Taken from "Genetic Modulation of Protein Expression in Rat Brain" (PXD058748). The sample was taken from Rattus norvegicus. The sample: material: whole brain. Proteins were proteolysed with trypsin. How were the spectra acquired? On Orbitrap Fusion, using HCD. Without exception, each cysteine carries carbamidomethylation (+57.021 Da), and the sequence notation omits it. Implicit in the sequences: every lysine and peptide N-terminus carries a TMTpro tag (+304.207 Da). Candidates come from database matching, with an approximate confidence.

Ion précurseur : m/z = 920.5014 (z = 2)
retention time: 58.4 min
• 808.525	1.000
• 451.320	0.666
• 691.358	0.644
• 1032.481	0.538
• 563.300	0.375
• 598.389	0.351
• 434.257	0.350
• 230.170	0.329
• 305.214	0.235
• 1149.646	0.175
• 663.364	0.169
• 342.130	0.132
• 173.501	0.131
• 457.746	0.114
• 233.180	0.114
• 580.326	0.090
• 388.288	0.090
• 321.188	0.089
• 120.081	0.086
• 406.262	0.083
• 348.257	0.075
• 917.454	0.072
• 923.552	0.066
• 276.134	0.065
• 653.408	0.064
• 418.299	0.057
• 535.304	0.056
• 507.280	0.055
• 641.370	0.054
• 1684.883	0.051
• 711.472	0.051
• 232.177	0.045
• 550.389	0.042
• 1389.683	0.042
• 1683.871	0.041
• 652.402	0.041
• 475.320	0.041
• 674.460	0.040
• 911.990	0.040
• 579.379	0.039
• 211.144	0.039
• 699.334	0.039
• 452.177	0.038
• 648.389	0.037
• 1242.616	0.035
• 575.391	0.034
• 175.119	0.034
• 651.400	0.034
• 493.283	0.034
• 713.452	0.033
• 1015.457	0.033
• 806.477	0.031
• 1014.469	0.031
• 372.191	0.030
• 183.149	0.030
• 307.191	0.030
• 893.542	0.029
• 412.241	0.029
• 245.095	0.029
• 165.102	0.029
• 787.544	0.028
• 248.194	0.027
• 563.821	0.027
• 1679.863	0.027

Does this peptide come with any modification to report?
No modification to report.

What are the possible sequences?
* EEQPEDPLFK (confident, 99%)

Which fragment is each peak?
808.525 = y4+ | 451.320 = y1+ | 691.358 = b3+ | 1032.481 = b6+ | 563.300 = b2+ | 598.389 = y2+ | 434.257 = b1+ | 305.214 = cleaved tag | 1149.646 = y7+ | 663.364 = a3+ | 342.130 = internal-PED | 120.081 = imm. F | 406.262 = a1+ | 917.454 = b5+ | 923.552 = y5+ | 535.304 = a2+ | 711.472 = y3+ | 1389.683 = b9+ | 911.990 = precursor-NH3++ | 211.144 = internal-PL | 699.334 = internal-PEDPLF | 1242.616 = b8+ | 1015.457 = b6-NH3+ | 1014.469 = b6-H2O+ | 183.149 = internal-PL-CO

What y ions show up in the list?
y1, y2, y3, y4, y5 and y7.

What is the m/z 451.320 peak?
The identity of the m/z 451.320 peak is y1+: the last residue (K), charge 1+.

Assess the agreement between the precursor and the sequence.
Calculated m/z 920.5028 implies an error of -1.6 ppm.

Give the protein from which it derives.
Dehydrogenase/reductase SDR family member 1 (Dhrs1, F7F1T8), residues 208 to 217.